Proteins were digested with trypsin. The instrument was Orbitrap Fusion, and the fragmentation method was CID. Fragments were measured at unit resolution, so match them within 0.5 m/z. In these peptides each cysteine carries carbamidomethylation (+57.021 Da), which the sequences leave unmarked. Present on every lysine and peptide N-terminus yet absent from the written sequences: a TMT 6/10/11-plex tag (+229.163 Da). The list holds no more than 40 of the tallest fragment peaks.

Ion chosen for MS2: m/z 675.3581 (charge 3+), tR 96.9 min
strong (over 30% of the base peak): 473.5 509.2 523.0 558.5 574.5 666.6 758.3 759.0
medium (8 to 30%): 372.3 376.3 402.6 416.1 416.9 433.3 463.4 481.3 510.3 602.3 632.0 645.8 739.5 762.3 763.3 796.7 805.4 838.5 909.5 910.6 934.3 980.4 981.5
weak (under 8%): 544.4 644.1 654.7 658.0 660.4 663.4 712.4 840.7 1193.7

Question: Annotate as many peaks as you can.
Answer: 602.3 (y6), 762.3 (y7), 909.5 (y8), 980.4 (y9), 758.3 (y14^2+), 372.3 (b2), 509.2 (b3), 416.9 (b6^2+), 473.5 (b7^2+), 523.0 (b8^2+), 558.5 (b9^2+), 632.0 (b10^2+), 805.4 (b13^2+), 840.7 (b14^2+), 481.3 (a3), 510.3 (b3 isotope), 763.3 (y7 isotope), 910.6 (y8 isotope), 981.5 (y9 isotope)

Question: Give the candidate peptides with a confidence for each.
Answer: {"AAHPPELVAFCGEALGR": "very strong"}

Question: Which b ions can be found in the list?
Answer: b2, b3, b6, b7, b8, b9, b10, b13 and b14.

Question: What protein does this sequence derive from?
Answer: Non-SMC condensin II complex subunit D3 L homeolog (PAPYR_733, A0ABQ8V0W3), residues 1244 to 1260.